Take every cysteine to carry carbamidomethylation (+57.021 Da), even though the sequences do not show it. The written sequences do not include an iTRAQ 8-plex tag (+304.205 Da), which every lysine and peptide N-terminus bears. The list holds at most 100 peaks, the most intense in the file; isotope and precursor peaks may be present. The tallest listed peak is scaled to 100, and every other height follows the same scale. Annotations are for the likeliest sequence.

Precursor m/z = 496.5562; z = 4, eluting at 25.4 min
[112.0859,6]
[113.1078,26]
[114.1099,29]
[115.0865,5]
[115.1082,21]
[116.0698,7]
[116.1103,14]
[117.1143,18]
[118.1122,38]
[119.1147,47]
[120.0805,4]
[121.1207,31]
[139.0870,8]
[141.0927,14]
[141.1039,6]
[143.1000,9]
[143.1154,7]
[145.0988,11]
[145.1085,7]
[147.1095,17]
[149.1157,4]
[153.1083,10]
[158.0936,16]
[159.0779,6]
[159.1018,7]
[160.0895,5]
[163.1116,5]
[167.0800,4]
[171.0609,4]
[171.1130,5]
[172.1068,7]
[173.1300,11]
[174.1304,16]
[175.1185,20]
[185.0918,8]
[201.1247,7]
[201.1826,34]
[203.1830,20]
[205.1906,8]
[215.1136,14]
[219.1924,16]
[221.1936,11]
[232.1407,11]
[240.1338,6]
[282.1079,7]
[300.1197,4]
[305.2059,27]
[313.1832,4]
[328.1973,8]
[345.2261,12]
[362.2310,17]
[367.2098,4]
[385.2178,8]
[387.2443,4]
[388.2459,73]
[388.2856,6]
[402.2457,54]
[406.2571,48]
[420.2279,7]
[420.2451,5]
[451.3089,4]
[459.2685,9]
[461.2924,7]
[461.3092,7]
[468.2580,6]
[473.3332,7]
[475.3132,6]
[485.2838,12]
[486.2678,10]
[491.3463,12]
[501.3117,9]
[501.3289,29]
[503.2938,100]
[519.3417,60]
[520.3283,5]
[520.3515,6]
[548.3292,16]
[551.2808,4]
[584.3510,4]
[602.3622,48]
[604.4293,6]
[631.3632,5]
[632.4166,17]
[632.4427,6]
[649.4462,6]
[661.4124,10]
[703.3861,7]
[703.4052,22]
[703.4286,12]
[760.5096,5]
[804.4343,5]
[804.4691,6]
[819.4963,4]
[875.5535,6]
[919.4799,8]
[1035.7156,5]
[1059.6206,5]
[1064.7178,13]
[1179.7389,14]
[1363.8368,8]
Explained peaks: 175.1185 y1+ | 232.1407 y2+ | 345.2261 y3+ | 402.2457 y4+ | 503.2938 y5+ | 602.3622 y6+ | 703.4052 y7+ | 804.4691 y8+ | 919.4799 y9+ | 406.2571 b1+ | 519.3417 b2+ | 632.4166 b3+ | 1064.7178 b4+ | 1179.7389 b5+ | 158.0936 y1-NH3+ | 215.1136 y2-NH3+ | 328.1973 y3-NH3+ | 385.2178 y4-NH3+ | 485.2838 y5-H2O+ | 486.2678 y5-NH3+ | 584.3510 y6-H2O+ | 501.3289 b2-H2O+ | 1363.8368 b7-H2O+ | 491.3463 a2+ | 604.4293 a3+ | 143.1154 int GL-CO | 171.1130 int GL | 548.3292 int KD | 661.4124 int LKD | 112.0859 Imm-R-NH3 | 113.1078 reporter | 114.1099 reporter | 115.1082 reporter | 116.1103 reporter | 117.1143 reporter | 118.1122 reporter | 119.1147 reporter | 121.1207 reporter
Potential peptides:
  TLLKDTTVTGLGR - 99%
Modified residues: only the fixed ones
Monoisotopic mass: 1982.1985 Da
Precursor mass error: -1.4 ppm
Matched intensity: 59%
Taxon: Mus musculus
Neutral mass: 1982.196 Da

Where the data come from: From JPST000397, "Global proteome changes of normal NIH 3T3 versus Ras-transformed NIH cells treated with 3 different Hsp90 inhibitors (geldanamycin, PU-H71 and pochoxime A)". Species: Mus musculus. Conditions of this sample: material: cultured fibroblast cells; time: 24 h treatment; medium: DMEM with 10% fetal bovine serum; mixed in run: normal NIH-3T3 and Ras-transformed NIH-3T3 cells treated with vehicle (DMSO), geldanamycin, PU-H71 or pochoxime A. Cleaved with trypsin. Acquisition was done on TripleTOF 5600.